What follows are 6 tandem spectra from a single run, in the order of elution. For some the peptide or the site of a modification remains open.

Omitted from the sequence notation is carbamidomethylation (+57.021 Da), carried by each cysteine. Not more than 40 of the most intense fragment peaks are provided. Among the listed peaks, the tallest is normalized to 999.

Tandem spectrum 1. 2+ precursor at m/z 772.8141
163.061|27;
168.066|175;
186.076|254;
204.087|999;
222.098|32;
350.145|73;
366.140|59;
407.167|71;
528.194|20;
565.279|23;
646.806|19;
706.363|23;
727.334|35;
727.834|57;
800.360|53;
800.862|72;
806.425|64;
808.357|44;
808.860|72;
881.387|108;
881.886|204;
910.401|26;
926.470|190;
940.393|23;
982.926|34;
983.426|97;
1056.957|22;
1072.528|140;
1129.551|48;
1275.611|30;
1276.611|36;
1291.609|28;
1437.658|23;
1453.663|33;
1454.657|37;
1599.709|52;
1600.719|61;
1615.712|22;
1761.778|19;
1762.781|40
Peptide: ETTGSESDGGDSSSTK
ID confidence: 60%
Neutral mass: 1543.614 Da
Ions assigned:
ion	m/z
y10	940.393

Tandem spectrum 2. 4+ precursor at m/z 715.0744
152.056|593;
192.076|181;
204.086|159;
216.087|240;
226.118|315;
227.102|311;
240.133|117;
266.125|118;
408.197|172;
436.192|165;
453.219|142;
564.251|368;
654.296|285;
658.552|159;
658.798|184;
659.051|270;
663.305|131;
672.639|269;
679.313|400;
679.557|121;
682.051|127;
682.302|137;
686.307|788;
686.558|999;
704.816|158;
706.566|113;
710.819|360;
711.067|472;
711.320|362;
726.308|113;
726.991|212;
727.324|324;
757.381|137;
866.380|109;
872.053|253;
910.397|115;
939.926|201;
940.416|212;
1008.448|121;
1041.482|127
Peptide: KEEDSHTTLHETPTTGNHYPSNHQP
ID confidence: 90%
PTMs: none | Elemental formula: C120H177N37O45 | Mass error: -0.5 ppm | Neutral mass: 2856.268 Da
Ions assigned:
ion	m/z
parent-NH3^4+ isotope	711.067
y6	679.313
y5-H2O	564.251
parent-NH3^4+ 2nd isotope	711.320
parent-NH3^4+	710.819
b19^3+ isotope	727.324
y2-H2O	226.118
y2-NH3	227.102
b11^2+	654.296
b18^3+	672.639
b23^3+	872.053
b19^3+	726.991
b17^2+	939.926
int(PSNH)	436.192
b12^2+	704.816
b9	1041.482
b18^2+	1008.448
b2-H2O	240.133
y24^3+	910.397
b6	726.308

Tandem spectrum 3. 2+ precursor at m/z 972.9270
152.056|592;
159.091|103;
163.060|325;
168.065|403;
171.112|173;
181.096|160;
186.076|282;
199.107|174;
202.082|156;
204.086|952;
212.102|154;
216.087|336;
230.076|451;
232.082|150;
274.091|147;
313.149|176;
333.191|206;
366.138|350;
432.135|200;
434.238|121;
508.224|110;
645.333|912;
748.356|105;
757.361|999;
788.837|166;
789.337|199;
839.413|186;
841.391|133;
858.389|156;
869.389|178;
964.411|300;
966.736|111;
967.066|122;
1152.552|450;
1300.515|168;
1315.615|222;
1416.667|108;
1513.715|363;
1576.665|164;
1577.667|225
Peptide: NDSDPTYGQQGHPNTWK
ID confidence: 99%
PTMs: none | Elemental formula: C83H117N25O30 | Mass error: -0.2 ppm | Neutral mass: 1943.839 Da
Ions assigned:
ion	m/z
y13^2+	757.361
y5	645.333
b2	230.076
y10	1152.552
y13	1513.715
parent-NH3^2+	964.411
y11	1315.615
y2	333.191
b4	432.135
y7	839.413
int(PNT)	313.149
int(PT)	199.107
int(PT-CO)	171.112
b12	1300.515
int(PT-H2O)	181.096
a2	202.082
y15^2+	858.389
int(PN)	212.102
y3	434.238
y12	1416.667
y13-H2O^2+	748.356
W immonium	159.091

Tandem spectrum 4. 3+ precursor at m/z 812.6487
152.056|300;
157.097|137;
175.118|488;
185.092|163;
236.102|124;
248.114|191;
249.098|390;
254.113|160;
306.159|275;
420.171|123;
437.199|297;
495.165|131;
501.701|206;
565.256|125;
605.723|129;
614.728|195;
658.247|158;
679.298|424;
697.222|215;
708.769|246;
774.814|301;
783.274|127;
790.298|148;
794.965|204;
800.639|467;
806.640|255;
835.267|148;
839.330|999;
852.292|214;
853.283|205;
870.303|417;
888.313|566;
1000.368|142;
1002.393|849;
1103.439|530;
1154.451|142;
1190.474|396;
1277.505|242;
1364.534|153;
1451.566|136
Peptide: QHMDSDSSPSSSSTYCNQMMR
ID confidence: 99%
PTMs: only the fixed ones | Elemental formula: C93H146N30O39S4 | Mass error: -0.1 ppm | Neutral mass: 2434.924 Da
Ions assigned:
ion	m/z
y6	839.330
y7	1002.393
b8	888.313
y8	1103.439
y1	175.118
y5	679.298
b8-H2O	870.303
y9	1190.474
b2-NH3	249.098
y13^2+	774.814
y3	437.199
y2	306.159
parent-H2O^3+	806.640
b14-H2O^2+	708.769
y10	1277.505
b6-NH3	697.222
y7^2+	501.701
b12-H2O^2+	614.728
b2-H2O	248.114
int(SP)	185.092
b13-H2O^2+	658.247
y11	1364.534
b15-H2O^2+	790.298
b18^2+	1000.368
int(SP-CO)	157.097
y12	1451.566
b4-NH3	495.165
b7-H2O	783.274
y4	565.256
y6^2+	420.171

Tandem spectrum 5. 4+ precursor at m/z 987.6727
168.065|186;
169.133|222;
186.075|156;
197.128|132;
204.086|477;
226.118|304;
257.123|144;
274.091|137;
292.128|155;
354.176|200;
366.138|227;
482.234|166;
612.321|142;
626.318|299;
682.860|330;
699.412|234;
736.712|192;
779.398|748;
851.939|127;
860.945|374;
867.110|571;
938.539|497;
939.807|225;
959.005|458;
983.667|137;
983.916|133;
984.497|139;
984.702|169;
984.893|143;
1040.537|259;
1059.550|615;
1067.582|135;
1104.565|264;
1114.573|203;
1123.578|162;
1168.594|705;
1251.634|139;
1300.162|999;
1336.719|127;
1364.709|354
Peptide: GSSSCNVRPACTDKDYFYTHTACDANGETQLMYK
ID confidence: 60%
Neutral mass: 3946.662 Da
Ions assigned: nothing assigned

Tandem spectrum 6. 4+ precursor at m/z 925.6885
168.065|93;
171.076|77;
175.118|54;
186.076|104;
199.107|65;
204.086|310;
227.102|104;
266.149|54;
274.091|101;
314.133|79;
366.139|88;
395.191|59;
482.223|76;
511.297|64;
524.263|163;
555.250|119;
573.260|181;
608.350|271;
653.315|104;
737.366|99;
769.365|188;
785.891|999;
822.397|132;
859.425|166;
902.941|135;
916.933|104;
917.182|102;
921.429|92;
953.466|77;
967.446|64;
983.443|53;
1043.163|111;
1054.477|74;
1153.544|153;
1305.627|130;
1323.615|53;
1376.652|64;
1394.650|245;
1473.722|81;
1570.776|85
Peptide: AGQGTSAPPEASPTAAPESSTSFPPAPTSGMSHPPPAAR
ID confidence: 90%
PTMs: none | Elemental formula: C158H243N45O56S | Mass error: -0.6 ppm | Neutral mass: 3698.725 Da
Ions assigned:
ion	m/z
y16^2+	785.891
y6	608.350
b16	1394.650
y23^3+	769.365
b7	573.260
y17^2+	859.425
y16^3+	524.263
y23^2+	1153.544
y18^2+	902.941
y13	1305.627
b7-H2O	555.250
y32^3+	1043.163
y13^2+	653.315
int(PE)	227.102
y15^2+	737.366
parent-NH3^4+	921.429
y16	1570.776
y15	1473.722
int(PES)	314.133
y19^2+	953.466
int(PPEAS)	482.223
b12	1054.477
int(PT)	199.107
b11	967.446
y5	511.297
int(APPE)	395.191
int(APP)	266.149
y1	175.118
b15	1323.615

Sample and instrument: The enzyme used for digestion was trypsin. Fragmentation by HCD.